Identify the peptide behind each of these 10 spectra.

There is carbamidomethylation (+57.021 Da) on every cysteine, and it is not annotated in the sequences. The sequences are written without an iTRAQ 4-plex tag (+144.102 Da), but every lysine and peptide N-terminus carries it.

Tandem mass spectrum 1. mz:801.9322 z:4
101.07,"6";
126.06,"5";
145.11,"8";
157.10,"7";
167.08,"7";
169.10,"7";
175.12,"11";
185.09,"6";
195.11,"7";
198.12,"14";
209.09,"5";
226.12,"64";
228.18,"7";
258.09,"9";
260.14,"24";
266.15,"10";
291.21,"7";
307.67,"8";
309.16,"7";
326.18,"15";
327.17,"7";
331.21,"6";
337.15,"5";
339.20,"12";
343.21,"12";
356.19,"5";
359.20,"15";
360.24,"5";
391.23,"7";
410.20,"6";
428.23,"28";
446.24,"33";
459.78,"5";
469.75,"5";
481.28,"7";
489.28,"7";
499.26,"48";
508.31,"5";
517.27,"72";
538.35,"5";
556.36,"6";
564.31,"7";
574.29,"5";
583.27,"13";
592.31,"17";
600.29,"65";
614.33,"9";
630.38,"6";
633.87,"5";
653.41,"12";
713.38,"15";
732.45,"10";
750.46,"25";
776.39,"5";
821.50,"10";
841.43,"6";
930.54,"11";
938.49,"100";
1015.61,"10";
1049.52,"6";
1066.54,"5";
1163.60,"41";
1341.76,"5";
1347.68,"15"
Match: DVSAPPPVSKPPAPTQPSPQPQIPCPAR
Estimated probability: 99%
Other possibilities: none
Precursor neutral mass: 3203.700 Da
Interpreted peaks:
101.07	immonium Q
145.11	intact tag
157.10	int. PS-CO
167.08	int. PS-H2O
169.10	int. AP
175.12	y1
185.09	int. PS
195.11	int. PP
198.12	int. QP-CO
226.12	int. QP
258.09	int. PC
260.14	b1
266.15	int. APP
309.16	int. PTQ-H2O
326.18	y3-NH3
327.17	int. PTQ
331.21	a2
339.20	int. PQI
343.21	y3
359.20	b2
360.24	int. SK
391.23	int. PPPV
410.20	int. QPSP
428.23	b3-H2O
446.24	b3
469.75	y8++
489.28	a4
499.26	b4-H2O
517.27	b4
538.35	int. KPPA
556.36	int. PVSK
564.31	int. PQPQI
583.27	y5-NH3
592.31	int. PPAPTQ
600.29	y5
614.33	b5
633.87	b10++
653.41	int. PPVSK
713.38	y6
750.46	int. PPPVSK
841.43	y7
938.49	y8
1049.52	y9-NH3
1066.54	y9
1163.60	y10
1347.68	y12

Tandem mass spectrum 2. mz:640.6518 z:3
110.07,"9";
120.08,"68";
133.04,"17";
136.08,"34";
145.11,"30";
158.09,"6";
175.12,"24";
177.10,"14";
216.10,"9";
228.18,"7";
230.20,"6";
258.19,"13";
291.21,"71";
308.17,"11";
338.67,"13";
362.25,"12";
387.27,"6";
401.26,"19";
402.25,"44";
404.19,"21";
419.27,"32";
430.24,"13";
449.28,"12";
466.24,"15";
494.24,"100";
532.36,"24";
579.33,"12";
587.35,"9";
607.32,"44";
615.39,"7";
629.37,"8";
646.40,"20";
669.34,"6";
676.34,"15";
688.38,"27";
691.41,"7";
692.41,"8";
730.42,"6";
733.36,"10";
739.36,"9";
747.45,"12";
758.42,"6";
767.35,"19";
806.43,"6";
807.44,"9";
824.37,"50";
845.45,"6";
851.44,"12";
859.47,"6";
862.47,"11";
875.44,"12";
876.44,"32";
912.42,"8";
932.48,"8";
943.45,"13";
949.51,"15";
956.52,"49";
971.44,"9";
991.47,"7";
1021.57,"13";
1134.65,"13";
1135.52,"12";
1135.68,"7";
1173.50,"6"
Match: YGEICGFSDTNLQK
Estimated probability: 99%
Other possibilities: none
Precursor neutral mass: 1918.934 Da
Interpreted peaks:
120.08	immonium F
133.04	immonium C(cam)
136.08	immonium Y
145.11	intact tag
216.10	int. TN
291.21	y1
308.17	b1
401.26	y2-H2O
402.25	y2-NH3
419.27	y2
466.24	a3
494.24	b3
532.36	y3
579.33	a4
607.32	b4
629.37	y4-NH3
646.40	y4
730.42	y5-NH3
739.36	a5
747.45	y5
767.35	b5
824.37	b6
845.45	y6-NH3
862.47	y6
932.48	y7-NH3
943.45	a7
949.51	y7
971.44	b7
1173.50	b9

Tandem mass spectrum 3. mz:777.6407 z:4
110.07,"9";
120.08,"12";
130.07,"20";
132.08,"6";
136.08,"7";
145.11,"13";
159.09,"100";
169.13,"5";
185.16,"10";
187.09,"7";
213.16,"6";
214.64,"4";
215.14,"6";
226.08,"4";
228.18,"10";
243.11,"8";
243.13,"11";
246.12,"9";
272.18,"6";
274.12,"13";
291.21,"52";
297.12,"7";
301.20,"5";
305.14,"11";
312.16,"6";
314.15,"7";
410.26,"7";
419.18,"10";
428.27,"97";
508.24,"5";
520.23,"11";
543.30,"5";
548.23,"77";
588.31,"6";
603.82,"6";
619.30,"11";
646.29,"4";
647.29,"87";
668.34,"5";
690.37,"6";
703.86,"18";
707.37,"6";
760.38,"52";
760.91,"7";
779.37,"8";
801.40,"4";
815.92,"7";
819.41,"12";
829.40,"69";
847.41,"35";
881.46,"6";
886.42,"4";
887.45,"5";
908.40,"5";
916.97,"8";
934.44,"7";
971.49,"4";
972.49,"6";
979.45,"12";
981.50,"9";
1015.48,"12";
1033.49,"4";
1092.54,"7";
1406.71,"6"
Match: CNEVLSWLEANQLAEKDEFDHK
Estimated probability: 99%
Other possibilities: none
Precursor neutral mass: 3106.534 Da
Interpreted peaks:
110.07	immonium H
120.08	immonium F
145.11	intact tag
159.09	immonium W
185.16	int. VL-CO
213.16	int. VL
214.64	y2++
215.14	int. LE-CO
243.11	int. NQ
243.13	int. LE
246.12	int. SW-CO
274.12	int. SW
291.21	y1
305.14	b1
314.15	int. ANQ
410.26	y2-H2O
419.18	b2
428.27	y2
520.23	a3
543.30	y3
548.23	b3
588.31	int. AEKD
603.82	y7++
619.30	a4
647.29	b4
668.34	y8++
690.37	y4
703.86	y9++
760.38	b5
801.40	y5-H2O
815.92	y11-NH3++
819.41	y5
829.40	b6-H2O
847.41	b6
881.46	y12++
916.97	y13++
934.44	y6
972.49	y14-H2O++
981.50	y14++
1015.48	b7-H2O
1033.49	b7
1406.71	y9

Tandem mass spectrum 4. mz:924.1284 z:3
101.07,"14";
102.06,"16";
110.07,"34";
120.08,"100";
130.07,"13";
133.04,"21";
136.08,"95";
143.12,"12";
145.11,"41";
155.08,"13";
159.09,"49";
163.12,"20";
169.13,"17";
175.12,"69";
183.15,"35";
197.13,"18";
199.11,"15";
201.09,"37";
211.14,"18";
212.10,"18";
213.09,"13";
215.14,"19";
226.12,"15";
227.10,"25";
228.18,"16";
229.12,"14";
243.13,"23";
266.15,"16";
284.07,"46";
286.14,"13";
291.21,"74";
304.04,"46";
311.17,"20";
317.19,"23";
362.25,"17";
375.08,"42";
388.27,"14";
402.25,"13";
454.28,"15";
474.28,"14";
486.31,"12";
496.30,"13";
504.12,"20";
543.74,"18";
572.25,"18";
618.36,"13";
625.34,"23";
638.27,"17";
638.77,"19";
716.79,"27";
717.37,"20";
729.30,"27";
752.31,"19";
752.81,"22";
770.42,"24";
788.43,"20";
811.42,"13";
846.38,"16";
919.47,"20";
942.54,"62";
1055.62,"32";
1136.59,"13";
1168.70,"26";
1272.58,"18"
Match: TLHEWCDGCEAVLLGIEQQVLR
Estimated probability: 99%
Other possibilities: none
Precursor neutral mass: 2769.363 Da
Interpreted peaks:
101.07	immonium Q
102.06	immonium E
110.07	immonium H
133.04	immonium C(cam)
145.11	intact tag
159.09	immonium W
175.12	y1
496.30	b3
543.74	b7++
572.25	b8++
625.34	b4
716.79	b10++
752.31	b11++
752.81	b11++ isotope
811.42	b5
942.54	y8
1055.62	y9
1168.70	y10

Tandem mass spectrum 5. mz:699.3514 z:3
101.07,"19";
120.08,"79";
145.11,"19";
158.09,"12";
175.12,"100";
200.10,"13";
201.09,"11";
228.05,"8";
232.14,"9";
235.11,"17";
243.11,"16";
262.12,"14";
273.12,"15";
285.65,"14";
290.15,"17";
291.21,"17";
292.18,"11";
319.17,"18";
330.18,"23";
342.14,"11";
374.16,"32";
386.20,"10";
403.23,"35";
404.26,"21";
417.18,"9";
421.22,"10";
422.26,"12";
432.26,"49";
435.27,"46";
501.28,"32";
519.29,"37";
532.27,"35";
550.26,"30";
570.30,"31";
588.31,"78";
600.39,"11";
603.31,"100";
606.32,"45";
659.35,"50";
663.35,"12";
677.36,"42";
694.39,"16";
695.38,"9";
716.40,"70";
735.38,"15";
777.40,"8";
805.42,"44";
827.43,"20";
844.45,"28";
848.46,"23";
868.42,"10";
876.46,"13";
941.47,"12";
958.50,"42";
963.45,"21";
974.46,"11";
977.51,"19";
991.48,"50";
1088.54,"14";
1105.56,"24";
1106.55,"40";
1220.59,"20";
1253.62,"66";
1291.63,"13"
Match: SSLSSAQADFNQLAELDR
Estimated probability: 99%
Other possibilities: none
Precursor neutral mass: 2095.032 Da
Interpreted peaks:
101.07	immonium Q
120.08	immonium F
145.11	intact tag
158.09	y1-NH3
175.12	y1
200.10	int. AQ
201.09	int. AE
232.14	b1
243.11	int. NQ
262.12	int. FN
273.12	y2-NH3
290.15	y2
319.17	b2
386.20	y3-NH3
403.23	y3
404.26	a3
432.26	b3
501.28	b4-H2O
519.29	b4
532.27	y4
588.31	b5-H2O
603.31	y5
606.32	b5
659.35	b6-H2O
677.36	b6
716.40	y6
805.42	b7
827.43	y7-NH3
844.45	y7
848.46	a8
876.46	b8
941.47	y8-NH3
958.50	y8
974.46	b9-NH3
991.48	b9
1088.54	y9-NH3
1105.56	y9
1220.59	y10
1291.63	y11

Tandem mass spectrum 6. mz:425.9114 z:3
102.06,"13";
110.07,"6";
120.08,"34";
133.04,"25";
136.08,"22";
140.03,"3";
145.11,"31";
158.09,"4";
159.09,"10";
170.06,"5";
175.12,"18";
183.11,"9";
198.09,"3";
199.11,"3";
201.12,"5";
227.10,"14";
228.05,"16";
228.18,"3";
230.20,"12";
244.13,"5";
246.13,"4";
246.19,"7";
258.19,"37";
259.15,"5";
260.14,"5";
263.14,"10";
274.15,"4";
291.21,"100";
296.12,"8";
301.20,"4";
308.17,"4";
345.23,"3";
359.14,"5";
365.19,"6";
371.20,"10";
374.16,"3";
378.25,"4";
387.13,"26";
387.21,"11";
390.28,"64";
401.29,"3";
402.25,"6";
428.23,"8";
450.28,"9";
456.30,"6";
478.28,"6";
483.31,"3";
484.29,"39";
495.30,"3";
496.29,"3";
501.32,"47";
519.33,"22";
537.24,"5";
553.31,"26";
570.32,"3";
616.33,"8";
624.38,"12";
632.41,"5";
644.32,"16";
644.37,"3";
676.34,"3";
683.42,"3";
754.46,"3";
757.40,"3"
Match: LPECLEVK
Estimated probability: 99%
Other possibilities: none
Precursor neutral mass: 1274.712 Da
Interpreted peaks:
102.06	immonium E
133.04	immonium C(cam)
145.11	intact tag
199.11	int. PE-CO
227.10	int. PE
230.20	a1
258.19	b1
291.21	y1
387.13	int. PEC
390.28	y2
456.30	a3
484.29	b3
501.32	y3-H2O
519.33	y3
616.33	a4
632.41	y4
644.32	b4
757.40	b5

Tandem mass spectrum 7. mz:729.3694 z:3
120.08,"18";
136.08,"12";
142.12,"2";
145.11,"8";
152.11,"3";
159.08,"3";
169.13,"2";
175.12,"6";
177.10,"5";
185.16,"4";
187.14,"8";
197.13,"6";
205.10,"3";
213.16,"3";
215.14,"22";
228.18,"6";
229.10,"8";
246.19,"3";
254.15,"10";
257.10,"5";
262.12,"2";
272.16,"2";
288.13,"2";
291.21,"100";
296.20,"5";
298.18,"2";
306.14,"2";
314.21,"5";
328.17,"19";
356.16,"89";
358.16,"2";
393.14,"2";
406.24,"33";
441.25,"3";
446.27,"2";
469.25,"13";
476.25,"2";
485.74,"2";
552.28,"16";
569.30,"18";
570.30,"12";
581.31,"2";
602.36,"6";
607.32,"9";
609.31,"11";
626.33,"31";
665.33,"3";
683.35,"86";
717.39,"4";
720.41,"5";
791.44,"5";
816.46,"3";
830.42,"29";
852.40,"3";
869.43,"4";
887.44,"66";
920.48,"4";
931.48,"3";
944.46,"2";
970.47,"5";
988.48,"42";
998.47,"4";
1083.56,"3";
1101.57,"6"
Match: ISFDLAEYTADVDGVGTLR
Estimated probability: 90%
Other possibilities: none
Precursor neutral mass: 2185.086 Da
Interpreted peaks:
120.08	immonium F
136.08	immonium Y
145.11	intact tag
175.12	y1
446.27	y4
552.28	y11++
602.36	y6
607.32	b4
717.39	y7
720.41	b5
791.44	b6
816.46	y8
920.48	b7
931.48	y9

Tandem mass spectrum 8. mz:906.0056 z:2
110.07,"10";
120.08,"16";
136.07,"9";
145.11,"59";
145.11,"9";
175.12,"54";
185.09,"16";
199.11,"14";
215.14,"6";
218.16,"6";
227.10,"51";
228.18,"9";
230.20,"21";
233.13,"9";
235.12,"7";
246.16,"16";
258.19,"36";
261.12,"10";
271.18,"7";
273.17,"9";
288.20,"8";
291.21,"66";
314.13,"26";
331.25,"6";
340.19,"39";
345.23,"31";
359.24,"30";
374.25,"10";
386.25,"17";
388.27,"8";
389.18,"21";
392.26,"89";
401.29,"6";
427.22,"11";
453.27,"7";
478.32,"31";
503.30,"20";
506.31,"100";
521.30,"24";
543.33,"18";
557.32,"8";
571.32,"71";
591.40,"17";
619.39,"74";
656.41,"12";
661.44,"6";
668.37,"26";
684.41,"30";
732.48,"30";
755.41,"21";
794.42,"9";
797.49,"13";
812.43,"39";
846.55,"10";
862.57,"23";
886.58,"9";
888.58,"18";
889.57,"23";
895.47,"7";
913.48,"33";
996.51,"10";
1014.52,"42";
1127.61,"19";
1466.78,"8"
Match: LSPELLTTGSFETK
Estimated probability: 99%
Other possibilities: none
Precursor neutral mass: 1809.997 Da
Interpreted peaks:
120.08	immonium F
145.11	intact tag
185.09	int. SP
199.11	int. PE-CO
215.14	int. LT
227.10	int. PE
230.20	a1
258.19	b1
291.21	y1
314.13	int. SPE
340.19	int. PEL
345.23	b2
374.25	y2-H2O
392.26	y2
427.22	int. SPEL
453.27	int. PELL
503.30	y3-H2O
521.30	y3
543.33	a4
571.32	b4
656.41	a5
668.37	y4
684.41	b5
755.41	y5
794.42	y6-H2O
797.49	b6
812.43	y6
895.47	y7-H2O
913.48	y7
996.51	y8-H2O
1014.52	y8
1127.61	y9
1466.78	y12

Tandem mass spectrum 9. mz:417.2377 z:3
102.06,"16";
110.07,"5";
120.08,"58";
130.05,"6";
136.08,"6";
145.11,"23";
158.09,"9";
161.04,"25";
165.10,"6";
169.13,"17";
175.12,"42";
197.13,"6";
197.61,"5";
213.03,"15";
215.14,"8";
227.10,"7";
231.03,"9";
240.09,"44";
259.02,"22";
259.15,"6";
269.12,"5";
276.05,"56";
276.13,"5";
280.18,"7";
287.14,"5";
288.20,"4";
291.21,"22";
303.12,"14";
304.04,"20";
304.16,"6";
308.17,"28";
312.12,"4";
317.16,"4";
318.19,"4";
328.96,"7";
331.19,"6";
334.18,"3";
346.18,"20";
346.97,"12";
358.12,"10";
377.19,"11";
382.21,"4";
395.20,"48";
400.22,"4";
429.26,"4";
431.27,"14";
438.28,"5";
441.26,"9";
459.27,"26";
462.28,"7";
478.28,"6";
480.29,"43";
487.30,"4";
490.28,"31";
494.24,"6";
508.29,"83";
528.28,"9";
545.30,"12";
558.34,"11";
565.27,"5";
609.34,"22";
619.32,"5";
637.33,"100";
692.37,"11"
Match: NSLVFQLER
Estimated probability: 99%
Other possibilities: none
Precursor neutral mass: 1248.691 Da
Interpreted peaks:
102.06	immonium E
120.08	immonium F
145.11	intact tag
158.09	y1-NH3
175.12	y1
259.15	b1
287.14	y2-NH3
304.16	y2
318.19	a2
331.19	y8+++
346.18	b2
400.22	y3-NH3
431.27	a3
441.26	b3-H2O
459.27	b3
528.28	y4-NH3
545.30	y4
558.34	b4
692.37	y5

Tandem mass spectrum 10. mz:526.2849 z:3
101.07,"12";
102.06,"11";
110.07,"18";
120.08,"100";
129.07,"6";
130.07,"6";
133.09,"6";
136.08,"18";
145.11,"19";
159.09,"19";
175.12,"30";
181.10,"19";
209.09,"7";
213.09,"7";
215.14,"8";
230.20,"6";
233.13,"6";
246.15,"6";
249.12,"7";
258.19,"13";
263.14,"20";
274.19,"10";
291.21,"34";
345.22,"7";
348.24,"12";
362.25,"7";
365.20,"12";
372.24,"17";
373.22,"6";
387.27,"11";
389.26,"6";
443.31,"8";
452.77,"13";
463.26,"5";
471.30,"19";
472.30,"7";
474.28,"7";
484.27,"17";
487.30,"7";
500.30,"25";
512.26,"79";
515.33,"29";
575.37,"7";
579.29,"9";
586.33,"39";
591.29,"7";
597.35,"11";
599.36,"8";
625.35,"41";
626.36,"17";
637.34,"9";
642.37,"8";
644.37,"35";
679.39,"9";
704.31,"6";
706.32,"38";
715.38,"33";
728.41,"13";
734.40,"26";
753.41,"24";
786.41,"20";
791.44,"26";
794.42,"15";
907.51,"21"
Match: LNVDEAFEQLVR
Estimated probability: 99%
Other possibilities: none
Precursor neutral mass: 1575.833 Da
Interpreted peaks:
101.07	immonium Q
102.06	immonium E
120.08	immonium F
145.11	intact tag
175.12	y1
230.20	a1
258.19	b1
274.19	y2
372.24	b2
387.27	y3
443.31	a3
471.30	b3
515.33	y4
586.33	b4
626.36	y5-H2O
644.37	y5
715.38	b5
786.41	b6
791.44	y6

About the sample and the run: Sample species: Mus musculus. Pooled sperm proteins reduced with DTT, alkylated with iodoacetamide, trypsin digested overnight, iTRAQ labelled; analysed on a Q Exactive. Sample details: material: sperm; itraq mix: Cmtm4 knockout and wild type. Proteolysis was carried out with trypsin. Source instrument: Q Exactive.